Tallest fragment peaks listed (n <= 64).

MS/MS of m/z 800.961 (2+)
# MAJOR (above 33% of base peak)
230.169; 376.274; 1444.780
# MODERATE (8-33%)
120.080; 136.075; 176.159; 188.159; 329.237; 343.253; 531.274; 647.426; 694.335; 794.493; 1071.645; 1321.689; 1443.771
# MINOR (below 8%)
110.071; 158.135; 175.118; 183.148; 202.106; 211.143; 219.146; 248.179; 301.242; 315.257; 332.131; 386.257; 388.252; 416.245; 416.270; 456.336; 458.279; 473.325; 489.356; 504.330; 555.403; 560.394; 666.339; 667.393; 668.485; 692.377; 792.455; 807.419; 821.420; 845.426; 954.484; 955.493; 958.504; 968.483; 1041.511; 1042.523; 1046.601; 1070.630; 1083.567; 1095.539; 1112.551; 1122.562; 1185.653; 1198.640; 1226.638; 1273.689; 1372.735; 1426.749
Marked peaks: 376.274 [y1 +K[+229.1629]], 489.356 [y2 +I], 560.394 [y3 +A], 647.426 [y4 +S], 794.493 [y5 +F], 1070.630 [y7 +YI], 1185.653 [y8 +D], 416.245 [b1 +[+229.1629]-W], 531.274 [b2 +D], 694.335 [b3 +Y], 807.419 [b4 +I], 954.484 [b5 +F], 1041.511 [b6 +S], 1112.551 [b7 +A], 388.252 [a1], 666.339 [a3], 120.080 [Imm-F], 136.075 [Imm-Y], 230.169 [cleaved tag]
Sequence: [+229.1629]-WDYIFSAIK[+229.1629]
Posterior probability: 0.99
Mods: a TMT 6/10/11-plex tag on the N-terminus and a TMT 6/10/11-plex tag on K9
Matched intensity: 50%
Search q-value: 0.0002
Residues whose order the peaks leave open: none

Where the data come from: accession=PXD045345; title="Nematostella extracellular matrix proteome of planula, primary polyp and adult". This sample is of Nematostella vectensis origin. Recorded for this sample: material: decellularized mesoglea (extracellular matrix). The digestion used trypsin. Instrument used: Q Exactive.